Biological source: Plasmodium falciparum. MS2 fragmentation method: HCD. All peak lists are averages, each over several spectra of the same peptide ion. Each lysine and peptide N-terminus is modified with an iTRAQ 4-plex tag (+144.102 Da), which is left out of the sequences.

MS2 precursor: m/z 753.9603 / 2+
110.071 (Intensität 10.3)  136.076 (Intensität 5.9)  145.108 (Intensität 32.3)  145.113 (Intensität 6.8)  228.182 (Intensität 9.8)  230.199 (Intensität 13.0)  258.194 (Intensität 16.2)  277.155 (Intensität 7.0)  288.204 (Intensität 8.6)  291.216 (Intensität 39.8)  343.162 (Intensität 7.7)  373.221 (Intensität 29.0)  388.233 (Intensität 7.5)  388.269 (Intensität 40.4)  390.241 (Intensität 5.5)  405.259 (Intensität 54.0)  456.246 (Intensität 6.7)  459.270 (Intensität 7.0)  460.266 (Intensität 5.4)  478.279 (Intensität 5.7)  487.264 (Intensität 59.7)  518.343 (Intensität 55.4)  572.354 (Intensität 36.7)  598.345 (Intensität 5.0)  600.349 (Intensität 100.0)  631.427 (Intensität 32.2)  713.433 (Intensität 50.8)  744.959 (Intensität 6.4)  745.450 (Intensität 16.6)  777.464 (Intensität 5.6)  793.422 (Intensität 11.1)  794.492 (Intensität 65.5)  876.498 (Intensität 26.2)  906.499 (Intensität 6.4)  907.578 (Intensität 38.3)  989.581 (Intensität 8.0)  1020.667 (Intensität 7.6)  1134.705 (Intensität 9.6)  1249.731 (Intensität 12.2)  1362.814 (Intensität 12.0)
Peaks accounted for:
m/z 291.216: y1 +K
m/z 405.259: y2 +N
m/z 518.343: y3 +L
m/z 631.427: y4 +I
m/z 794.492: y5 +Y
m/z 907.578: y6 +I
m/z 1020.667: y7 +L
m/z 1134.705: y8 +N
m/z 1249.731: y9 +D
m/z 258.194: b1 +I
m/z 373.221: b2 +D
m/z 487.264: b3 +N
m/z 600.349: b4 +L
m/z 713.433: b5 +I
m/z 876.498: b6 +Y
m/z 989.581: b7 +I
m/z 388.233: y2-NH3
m/z 777.464: y5-NH3
m/z 230.199: a1
m/z 459.270: a3
m/z 572.354: a4
m/z 744.959: precursor-H2O 2+
m/z 745.450: precursor-NH3 2+
m/z 277.155: internal IY
m/z 343.162: internal DNL
m/z 390.241: internal LIY
m/z 456.246: internal DNLI
m/z 136.076: Y immonium
m/z 145.108: whole tag
Possible identities:
1) IDNLIYILNK, 0.99
Order not fixed by the main ion series: none